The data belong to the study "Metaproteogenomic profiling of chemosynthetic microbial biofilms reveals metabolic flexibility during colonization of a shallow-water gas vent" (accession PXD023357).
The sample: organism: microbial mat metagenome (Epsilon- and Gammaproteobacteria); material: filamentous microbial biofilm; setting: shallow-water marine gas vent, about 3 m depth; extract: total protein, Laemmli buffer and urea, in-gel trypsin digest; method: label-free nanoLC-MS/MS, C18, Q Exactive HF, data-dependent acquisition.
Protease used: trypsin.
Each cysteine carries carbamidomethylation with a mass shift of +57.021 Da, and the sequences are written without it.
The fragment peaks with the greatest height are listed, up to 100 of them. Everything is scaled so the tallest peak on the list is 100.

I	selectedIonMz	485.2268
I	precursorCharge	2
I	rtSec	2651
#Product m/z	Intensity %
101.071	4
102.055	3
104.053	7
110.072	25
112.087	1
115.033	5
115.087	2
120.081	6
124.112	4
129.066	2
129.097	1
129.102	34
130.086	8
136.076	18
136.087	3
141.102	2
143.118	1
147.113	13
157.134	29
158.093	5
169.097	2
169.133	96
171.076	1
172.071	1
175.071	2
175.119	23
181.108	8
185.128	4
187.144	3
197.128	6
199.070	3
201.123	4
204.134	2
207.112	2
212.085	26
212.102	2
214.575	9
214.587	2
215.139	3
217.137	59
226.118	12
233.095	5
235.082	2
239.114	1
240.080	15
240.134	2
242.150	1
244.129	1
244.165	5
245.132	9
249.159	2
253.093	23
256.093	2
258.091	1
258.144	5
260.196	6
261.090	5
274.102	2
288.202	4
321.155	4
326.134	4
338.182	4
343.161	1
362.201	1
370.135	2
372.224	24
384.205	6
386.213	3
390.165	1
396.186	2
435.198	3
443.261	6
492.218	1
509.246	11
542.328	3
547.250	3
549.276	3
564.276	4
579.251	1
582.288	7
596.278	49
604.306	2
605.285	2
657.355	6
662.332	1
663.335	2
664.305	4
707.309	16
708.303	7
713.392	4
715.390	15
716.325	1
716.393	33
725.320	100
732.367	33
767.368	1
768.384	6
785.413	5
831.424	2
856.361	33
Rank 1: LMESGNYR (confidence 0.99)
Mods: none; Theoretical neutral mass: 968.4386 Da; Share of listed intensity explained: 37%; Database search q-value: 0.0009; Observed mass: 968.439 Da; Residues the ladder does not order: G5-N6
Peaks accounted for: 175.119 -> y1 | 338.182 -> y2 | 509.246 -> y4 | 596.278 -> y5 | 725.320 -> y6 | 856.361 -> y7 | 245.132 -> b2 | 158.093 -> y1-NH3 | 321.155 -> y2-NH3 | 435.198 -> y3-NH3 | 492.218 -> y4-NH3 | 579.251 -> y5-NH3 | 707.309 -> y6-H2O | 217.137 -> a2 | 256.093 -> internal ESG-H2O | 274.102 -> internal ESG | 102.055 -> imm. E | 104.053 -> imm. M | 112.087 -> imm. R-NH3 | 136.076 -> imm. Y